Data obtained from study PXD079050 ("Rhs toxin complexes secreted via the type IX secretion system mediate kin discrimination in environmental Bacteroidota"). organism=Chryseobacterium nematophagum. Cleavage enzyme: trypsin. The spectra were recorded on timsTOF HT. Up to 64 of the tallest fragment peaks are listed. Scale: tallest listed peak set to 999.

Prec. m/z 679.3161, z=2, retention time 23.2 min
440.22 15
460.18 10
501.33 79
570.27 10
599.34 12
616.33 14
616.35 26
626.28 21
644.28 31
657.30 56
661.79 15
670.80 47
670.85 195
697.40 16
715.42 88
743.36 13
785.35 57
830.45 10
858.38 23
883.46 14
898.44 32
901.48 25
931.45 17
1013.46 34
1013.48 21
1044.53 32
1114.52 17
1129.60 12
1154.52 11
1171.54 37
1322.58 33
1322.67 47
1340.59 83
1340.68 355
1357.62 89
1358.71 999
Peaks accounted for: 570.27 (y4) | 657.30 (y5 +S) | 785.35 (y6 +Q) | 898.44 (y7 +L) | 1013.46 (y8 +D) | 1114.52 (y9 +T) | 1171.54 (y10 +G) | 460.18 (b4) | 1154.52 (y10-NH3) | 670.80 (precursor-NH3++) | 1357.62 (precursor)
Putative peptide: WGTDLQSEHER
Confidence: probable
Mods: none
Formula: C57H84N18O21
Calculated mass: 1356.6058 Da
Explained intensity: 15%
Backbone bonds with an ion: 7 of 10
Protein: Asparagine--tRNA ligase (asnS, A0A3M7TF71)
Location: 349-359
Observed mass: 1356.618 Da
Order taken from the database: E8-R11